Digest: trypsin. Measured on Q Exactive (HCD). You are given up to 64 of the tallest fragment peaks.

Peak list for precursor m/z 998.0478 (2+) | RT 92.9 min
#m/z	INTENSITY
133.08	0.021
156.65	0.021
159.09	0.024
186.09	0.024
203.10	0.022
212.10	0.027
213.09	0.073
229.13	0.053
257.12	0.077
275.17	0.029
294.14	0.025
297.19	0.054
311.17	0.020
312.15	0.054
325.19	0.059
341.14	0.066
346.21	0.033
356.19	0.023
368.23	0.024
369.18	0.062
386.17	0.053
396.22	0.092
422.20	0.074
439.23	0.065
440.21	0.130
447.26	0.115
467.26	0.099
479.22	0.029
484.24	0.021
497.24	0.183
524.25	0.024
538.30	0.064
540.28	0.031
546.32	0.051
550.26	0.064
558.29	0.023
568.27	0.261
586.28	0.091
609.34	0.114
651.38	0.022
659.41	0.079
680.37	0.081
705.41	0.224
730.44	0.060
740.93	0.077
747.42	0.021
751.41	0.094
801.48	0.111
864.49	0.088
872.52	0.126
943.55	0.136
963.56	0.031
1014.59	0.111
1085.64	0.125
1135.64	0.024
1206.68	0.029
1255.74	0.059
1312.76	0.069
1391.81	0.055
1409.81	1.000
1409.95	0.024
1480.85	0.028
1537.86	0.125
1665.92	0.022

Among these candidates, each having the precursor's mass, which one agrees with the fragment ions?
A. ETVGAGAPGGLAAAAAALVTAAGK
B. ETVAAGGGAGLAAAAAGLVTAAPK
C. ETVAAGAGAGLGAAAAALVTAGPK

Option: A; peptide: ETVGAGAPGGLAAAAAALVTAAGK.

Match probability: 99%
Peak annotations: 186.09 is internal GAG | 203.10 is a2+ | 212.10 is internal PGG | 213.09 is b2-H2O+ | 257.12 is internal GAGA | 275.17 is y3+ | 312.15 is b3-H2O+ | 325.19 is internal PGGL | 346.21 is y4+ | 369.18 is b4-H2O+ | 396.22 is internal PGGLA | 440.21 is b5-H2O+ | 447.26 is y5+ | 467.26 is internal PGGLAA | 497.24 is b6-H2O+ | 546.32 is y6+ | 558.29 is a7+ | 568.27 is b7-H2O+ | 586.28 is b7+ | 659.41 is y7+ | 705.41 is y17++ | 730.44 is y8+ | 740.93 is y18++ | 801.48 is y9+ | 872.52 is y10+ | 943.55 is y11+ | 1014.59 is y12+ | 1085.64 is y13+ | 1255.74 is y15+ | 1312.76 is y16+ | 1391.81 is y17-H2O+ | 1409.81 is y17+ | 1480.85 is y18+ | 1537.86 is y19+ | 1665.92 is y21+